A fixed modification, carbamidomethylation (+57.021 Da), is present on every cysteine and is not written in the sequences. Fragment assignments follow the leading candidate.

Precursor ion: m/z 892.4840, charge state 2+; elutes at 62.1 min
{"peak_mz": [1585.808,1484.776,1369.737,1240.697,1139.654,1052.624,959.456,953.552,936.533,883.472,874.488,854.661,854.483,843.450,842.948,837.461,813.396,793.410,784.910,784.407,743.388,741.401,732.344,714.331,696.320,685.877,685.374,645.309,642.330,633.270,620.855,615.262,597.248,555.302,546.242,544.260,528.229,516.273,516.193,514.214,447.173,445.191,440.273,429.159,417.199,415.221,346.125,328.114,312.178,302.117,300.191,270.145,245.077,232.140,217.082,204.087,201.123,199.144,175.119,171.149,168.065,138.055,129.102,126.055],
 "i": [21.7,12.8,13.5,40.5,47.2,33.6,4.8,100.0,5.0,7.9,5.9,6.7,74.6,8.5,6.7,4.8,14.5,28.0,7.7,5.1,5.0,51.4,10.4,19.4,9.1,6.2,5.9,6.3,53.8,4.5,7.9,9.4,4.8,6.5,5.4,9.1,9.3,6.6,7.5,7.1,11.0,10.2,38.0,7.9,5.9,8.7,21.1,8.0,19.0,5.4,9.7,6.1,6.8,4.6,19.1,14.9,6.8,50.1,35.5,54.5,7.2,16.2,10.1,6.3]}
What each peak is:
171.149,a2
175.119,y1
199.144,b2
201.123,internal-VT
217.082,internal-TD
245.077,internal-DE
300.191,b3
312.178,y2
328.114,internal-TDE-H2O
346.125,internal-TDE
415.221,b4
417.199,internal-ETSV
440.273,y3
445.191,internal-VTDE
447.173,internal-TDET
544.260,b5
555.302,y4
620.855,y11²⁺
642.330,y5
645.309,b6
685.374,y12²⁺
685.877,y12²⁺ M+1
714.331,b7-H2O
732.344,b7
741.401,y6
784.407,y14-H2O²⁺
784.910,y14-NH3²⁺
793.410,y14²⁺
813.396,b8-H2O
837.461,y7-NH3
842.948,y15²⁺
843.450,y15²⁺ M+1
854.483,y7
883.472,parent-H2O²⁺
936.533,y8-NH3
953.552,y8
1052.624,y9
1139.654,y10
1240.697,y11
1369.737,y12
1484.776,y13
1585.808,y14
Assignment: VVTDETSVVLVSDKHR
Conf.: 99%
Lower-ranked matches: n/a
Calculated mass: 1782.9476 Da | Precursor mass error: +3.3 ppm | Backbone bonds with an ion: 15 of 15 | Organism: Mus musculus | Neutral mass: 1782.953 Da

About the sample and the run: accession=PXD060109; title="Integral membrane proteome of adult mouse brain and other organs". This one is from Mus musculus. The peptides come from proteins digested with trypsin.